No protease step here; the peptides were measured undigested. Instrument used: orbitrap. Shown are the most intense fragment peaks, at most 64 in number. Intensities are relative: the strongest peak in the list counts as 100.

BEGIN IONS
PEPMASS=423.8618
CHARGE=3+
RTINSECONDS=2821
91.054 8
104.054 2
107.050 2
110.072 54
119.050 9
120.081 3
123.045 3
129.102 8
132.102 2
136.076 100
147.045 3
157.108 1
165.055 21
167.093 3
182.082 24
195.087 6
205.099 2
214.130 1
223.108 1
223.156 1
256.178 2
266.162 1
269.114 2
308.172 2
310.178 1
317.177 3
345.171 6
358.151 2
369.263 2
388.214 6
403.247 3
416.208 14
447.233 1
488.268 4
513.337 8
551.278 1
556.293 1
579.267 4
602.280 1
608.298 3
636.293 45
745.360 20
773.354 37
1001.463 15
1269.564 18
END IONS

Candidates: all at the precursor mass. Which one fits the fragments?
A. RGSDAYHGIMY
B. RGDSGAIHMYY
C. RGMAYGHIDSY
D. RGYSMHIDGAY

C, sequence RGMAYGHIDSY. The b and y ions that match come to 2 for A, 2 for B, 9 for C and 2 for D.

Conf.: 99%
Interpreted peaks: 104.054 (imm(M)), 110.072 (imm(H)), 136.076 (imm(Y)), 167.093 (int GH-CO), 182.082 (y1), 195.087 (int GH), 214.130 (b2), 269.114 (y2), 308.172 (int GHI), 317.177 (a3), 345.171 (b3), 358.151 (int YGH), 388.214 (a4), 416.208 (b4), 551.278 (a5), 579.267 (b5), 608.298 (a6), 636.293 (b6), 745.360 (a7), 773.354 (b7), 1001.463 (b9), 1269.564 (parent)